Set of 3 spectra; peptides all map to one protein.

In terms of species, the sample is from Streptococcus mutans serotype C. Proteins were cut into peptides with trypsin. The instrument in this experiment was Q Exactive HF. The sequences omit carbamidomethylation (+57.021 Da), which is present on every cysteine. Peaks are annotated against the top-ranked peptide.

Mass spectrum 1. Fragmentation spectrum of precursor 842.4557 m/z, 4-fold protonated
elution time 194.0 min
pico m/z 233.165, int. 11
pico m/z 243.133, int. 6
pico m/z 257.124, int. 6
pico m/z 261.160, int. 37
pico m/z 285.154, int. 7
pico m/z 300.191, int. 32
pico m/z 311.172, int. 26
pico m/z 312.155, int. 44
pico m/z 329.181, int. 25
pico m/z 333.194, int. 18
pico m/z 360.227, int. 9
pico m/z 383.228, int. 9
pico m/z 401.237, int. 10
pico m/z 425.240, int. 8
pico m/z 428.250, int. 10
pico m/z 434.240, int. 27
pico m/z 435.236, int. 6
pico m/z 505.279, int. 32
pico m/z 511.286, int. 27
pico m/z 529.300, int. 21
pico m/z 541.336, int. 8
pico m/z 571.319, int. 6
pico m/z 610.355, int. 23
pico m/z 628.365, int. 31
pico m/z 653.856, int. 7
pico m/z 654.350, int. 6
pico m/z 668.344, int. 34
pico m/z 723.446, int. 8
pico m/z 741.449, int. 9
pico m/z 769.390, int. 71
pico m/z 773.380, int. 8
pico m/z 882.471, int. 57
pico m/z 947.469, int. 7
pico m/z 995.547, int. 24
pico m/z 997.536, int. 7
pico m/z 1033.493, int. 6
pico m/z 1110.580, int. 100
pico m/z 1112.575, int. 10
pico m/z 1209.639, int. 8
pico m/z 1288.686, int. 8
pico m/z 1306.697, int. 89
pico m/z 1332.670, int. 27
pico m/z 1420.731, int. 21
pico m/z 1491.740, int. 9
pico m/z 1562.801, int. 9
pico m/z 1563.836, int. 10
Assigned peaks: 233.165 is int(IF-CO), 243.133 is int(IE), 257.124 is int(AAN), 261.160 is int(IF), 285.154 is int(NGI), 300.191 is b3, 311.172 is int(NPV), 312.155 is int(PVD), 329.181 is int(VTQ), 333.194 is y2, 360.227 is int(FLV), 383.228 is b4-H2O, 401.237 is b4, 425.240 is int(PVDI), 428.250 is int(VTQV), 434.240 is y3, 505.279 is y4, 511.286 is b5-H2O, 529.300 is b5, 610.355 is b6-H2O, 628.365 is b6, 653.856 is y11²⁺, 668.344 is y5, 723.446 is b7-H2O, 741.449 is b7, 769.390 is y6, 882.471 is y7, 995.547 is y8, 997.536 is b10-NH3, 1110.580 is y9, 1209.639 is y10, 1288.686 is y11-H2O, 1306.697 is y11, 1332.670 is b13, 1420.731 is y12, 1562.801 is y14
Peptide candidates:
1. SIVTQVIESGFNGIFLVAANPVDILTYATWK (0.99)

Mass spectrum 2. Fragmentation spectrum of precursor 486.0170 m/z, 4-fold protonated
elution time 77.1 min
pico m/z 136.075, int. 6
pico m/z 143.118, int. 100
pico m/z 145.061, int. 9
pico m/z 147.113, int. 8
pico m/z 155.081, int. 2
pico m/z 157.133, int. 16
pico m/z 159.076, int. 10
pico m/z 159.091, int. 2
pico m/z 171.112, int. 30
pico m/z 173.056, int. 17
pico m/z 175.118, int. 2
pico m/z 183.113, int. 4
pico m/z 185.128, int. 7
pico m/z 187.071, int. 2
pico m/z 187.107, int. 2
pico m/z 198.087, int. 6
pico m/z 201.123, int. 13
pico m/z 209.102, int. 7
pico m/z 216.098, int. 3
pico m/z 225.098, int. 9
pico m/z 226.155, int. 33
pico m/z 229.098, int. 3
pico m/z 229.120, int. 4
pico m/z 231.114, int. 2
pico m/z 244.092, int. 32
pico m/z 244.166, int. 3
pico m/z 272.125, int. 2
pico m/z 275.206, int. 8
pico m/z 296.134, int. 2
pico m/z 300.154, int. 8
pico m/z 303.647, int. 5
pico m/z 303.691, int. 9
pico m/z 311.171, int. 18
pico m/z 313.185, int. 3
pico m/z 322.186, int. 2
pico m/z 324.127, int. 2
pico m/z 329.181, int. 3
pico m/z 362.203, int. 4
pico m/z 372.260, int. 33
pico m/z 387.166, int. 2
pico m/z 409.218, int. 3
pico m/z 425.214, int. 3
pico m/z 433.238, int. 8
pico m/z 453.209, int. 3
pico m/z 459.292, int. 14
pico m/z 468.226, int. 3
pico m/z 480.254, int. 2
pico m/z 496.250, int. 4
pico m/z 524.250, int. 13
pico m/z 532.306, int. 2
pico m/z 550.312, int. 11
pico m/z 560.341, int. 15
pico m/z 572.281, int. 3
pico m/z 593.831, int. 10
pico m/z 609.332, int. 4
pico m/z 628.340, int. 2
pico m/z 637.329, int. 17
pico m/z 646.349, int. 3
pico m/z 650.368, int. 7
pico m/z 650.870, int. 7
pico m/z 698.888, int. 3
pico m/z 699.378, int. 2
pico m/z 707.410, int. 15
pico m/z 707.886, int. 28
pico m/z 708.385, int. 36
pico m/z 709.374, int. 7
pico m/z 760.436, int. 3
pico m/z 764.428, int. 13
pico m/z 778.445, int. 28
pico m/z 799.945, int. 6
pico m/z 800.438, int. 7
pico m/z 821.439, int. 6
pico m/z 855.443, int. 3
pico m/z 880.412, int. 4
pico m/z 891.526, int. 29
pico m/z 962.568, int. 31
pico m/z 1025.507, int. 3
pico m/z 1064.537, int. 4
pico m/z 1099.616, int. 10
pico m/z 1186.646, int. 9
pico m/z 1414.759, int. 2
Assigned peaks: 143.118 is a2, 145.061 is int(GD-CO), 147.113 is y1, 157.133 is int(AL-CO), 159.076 is int(DA-CO), 171.112 is b2, 173.056 is int(GD), 183.113 is int(LS-H2O), 185.128 is int(AL), 187.071 is int(DA), 201.123 is int(LS), 209.102 is int(HA), 225.098 is int(SH), 226.155 is int(PK), 244.092 is int(GDA), 272.125 is int(VGD), 275.206 is y2, 296.134 is int(SHA), 300.154 is int(DAL), 313.185 is int(SPK), 322.186 is int(HAL), 372.260 is y3, 409.218 is int(LSHA), 453.209 is int(DLSH), 459.292 is y4, 550.312 is y10²⁺, 560.341 is y5, 593.831 is y11²⁺, 650.368 is y12²⁺, 650.870 is y12²⁺ M+1, 698.888 is y13-H2O²⁺, 699.378 is y13-NH3²⁺, 707.410 is y6, 707.886 is y13²⁺, 708.385 is y13²⁺ M+1, 760.436 is y7-H2O, 764.428 is y14²⁺, 778.445 is y7, 799.945 is y15²⁺, 891.526 is y8, 962.568 is y9, 1099.616 is y10, 1186.646 is y11, 1414.759 is y13
Peptide candidates:
1. AVGDALDLSHALAFTSPKK (0.99)

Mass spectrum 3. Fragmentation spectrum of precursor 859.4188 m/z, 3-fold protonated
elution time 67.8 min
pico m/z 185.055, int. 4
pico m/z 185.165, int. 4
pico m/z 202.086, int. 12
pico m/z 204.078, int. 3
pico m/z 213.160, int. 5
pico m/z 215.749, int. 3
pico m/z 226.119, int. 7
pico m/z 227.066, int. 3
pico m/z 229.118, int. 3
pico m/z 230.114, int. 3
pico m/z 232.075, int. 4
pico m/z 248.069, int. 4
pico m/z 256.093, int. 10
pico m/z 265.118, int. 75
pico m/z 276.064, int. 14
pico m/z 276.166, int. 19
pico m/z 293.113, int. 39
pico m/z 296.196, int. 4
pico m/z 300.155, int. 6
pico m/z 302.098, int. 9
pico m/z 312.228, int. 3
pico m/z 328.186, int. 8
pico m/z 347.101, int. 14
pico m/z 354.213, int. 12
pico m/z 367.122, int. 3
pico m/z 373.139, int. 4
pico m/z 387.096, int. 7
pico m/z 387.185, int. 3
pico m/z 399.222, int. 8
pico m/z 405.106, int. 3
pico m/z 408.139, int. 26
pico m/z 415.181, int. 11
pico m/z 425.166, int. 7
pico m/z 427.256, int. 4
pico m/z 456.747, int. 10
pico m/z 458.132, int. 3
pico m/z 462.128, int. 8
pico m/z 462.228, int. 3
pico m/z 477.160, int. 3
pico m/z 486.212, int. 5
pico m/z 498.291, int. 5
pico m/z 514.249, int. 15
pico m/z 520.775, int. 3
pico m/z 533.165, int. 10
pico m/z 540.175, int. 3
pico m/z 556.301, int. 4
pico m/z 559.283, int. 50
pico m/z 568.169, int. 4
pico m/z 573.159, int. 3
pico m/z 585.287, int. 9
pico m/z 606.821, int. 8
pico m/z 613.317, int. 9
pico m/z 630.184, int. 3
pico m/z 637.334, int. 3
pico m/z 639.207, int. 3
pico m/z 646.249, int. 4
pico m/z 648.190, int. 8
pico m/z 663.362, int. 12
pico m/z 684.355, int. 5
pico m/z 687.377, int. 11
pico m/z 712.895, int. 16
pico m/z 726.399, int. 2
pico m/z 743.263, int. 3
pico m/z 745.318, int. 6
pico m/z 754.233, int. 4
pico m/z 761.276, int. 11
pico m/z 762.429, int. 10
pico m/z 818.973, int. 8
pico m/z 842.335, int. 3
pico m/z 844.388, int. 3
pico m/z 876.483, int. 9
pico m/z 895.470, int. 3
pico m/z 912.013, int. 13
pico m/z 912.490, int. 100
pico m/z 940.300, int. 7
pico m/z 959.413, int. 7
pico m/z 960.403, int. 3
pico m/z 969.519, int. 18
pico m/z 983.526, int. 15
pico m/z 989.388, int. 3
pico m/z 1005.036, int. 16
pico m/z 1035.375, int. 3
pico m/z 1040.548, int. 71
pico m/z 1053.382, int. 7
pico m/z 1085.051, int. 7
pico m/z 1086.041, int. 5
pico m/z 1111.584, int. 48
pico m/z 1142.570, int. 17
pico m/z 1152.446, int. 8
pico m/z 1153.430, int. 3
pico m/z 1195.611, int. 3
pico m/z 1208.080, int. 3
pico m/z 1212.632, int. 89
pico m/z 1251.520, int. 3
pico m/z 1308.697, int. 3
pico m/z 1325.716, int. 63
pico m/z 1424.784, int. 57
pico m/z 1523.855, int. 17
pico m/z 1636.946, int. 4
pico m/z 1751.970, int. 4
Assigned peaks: 185.165 is int(LV-CO), 204.078 is int(CA-CO), 213.160 is int(LV), 226.119 is int(PQ), 229.118 is int(DL), 230.114 is int(TAG), 232.075 is int(CA), 248.069 is int(DC-CO), 265.118 is a2, 276.064 is int(DC), 276.166 is y2, 293.113 is b2, 300.155 is int(ADL), 302.098 is int(DAD), 312.228 is int(LVV), 328.186 is int(DLV), 347.101 is int(DCA), 354.213 is int(PQK), 387.096 is int(EDC-H2O), 399.222 is int(ADLV), 405.106 is int(EDC), 408.139 is b3, 415.181 is int(DADL), 427.256 is int(DLVV), 456.747 is y8²⁺, 462.128 is int(DCAD), 462.228 is y4, 520.775 is y10²⁺, 540.175 is a4, 556.301 is y11²⁺, 559.283 is y5, 568.169 is b4, 606.821 is y12²⁺, 637.334 is int(PQKPGE), 639.207 is b5, 663.362 is y13²⁺, 687.377 is y6, 712.895 is y14²⁺, 754.233 is b6, 762.429 is y15²⁺, 818.973 is y16²⁺, 876.483 is y17²⁺, 895.470 is y8-NH3, 912.490 is y8, 940.300 is b8, 969.519 is y19²⁺, 983.526 is y9, 1005.036 is y20²⁺, 1035.375 is b9-H2O, 1040.548 is y10, 1053.382 is b9, 1085.051 is y21²⁺, 1111.584 is y11, 1142.570 is y22²⁺, 1152.446 is b10, 1195.611 is y12-NH3, 1212.632 is y12, 1251.520 is b11, 1308.697 is y13-NH3, 1325.716 is y13, 1424.784 is y14, 1523.855 is y15, 1636.946 is y16, 1751.970 is y17
Peptide candidates:
1. YEDCADADLVVITAGAPQKPGETR (0.99)

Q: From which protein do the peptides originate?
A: L-lactate dehydrogenase (ldh, P26283).

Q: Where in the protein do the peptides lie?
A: AVGDALDLSHALAFTSPKK (47-65), YEDCADADLVVITAGAPQKPGETR (71-94), SIVTQVIESGFNGIFLVAANPVDILTYATWK (107-137).

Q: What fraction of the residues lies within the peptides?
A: 74 of its 328 residues (23%).